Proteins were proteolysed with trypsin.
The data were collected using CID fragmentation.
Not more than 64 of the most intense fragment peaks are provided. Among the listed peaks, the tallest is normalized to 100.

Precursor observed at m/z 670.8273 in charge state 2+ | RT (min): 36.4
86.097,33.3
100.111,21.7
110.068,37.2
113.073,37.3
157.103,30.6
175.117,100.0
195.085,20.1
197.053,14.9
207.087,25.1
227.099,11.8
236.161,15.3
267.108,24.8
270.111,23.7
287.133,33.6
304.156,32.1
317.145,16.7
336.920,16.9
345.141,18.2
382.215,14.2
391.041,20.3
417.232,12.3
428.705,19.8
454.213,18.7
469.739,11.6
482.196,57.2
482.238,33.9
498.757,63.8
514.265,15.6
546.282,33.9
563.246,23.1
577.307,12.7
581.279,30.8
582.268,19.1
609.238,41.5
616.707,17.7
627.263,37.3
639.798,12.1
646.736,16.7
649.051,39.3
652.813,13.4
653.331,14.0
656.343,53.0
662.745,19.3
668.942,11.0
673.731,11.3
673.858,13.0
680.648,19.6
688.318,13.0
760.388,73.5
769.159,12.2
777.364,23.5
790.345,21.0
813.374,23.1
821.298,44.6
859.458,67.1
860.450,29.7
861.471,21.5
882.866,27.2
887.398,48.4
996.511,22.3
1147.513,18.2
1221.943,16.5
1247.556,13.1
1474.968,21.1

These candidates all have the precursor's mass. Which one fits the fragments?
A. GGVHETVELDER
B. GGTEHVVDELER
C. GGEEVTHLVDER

B
How many b and y ions match? 4 for A, 10 for B and 2 for C.

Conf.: 99%
Annotated peaks:
175.12  y_1
304.16  y_2
546.28  y_4
760.39  y_6
859.46  y_7
996.51  y_8
498.76  y_8^2
345.14  b_4
482.20  b_5
581.28  b_6
287.13  y_2-NH3
777.36  b_8-H2O
317.15  a_4
86.10  imm. L/I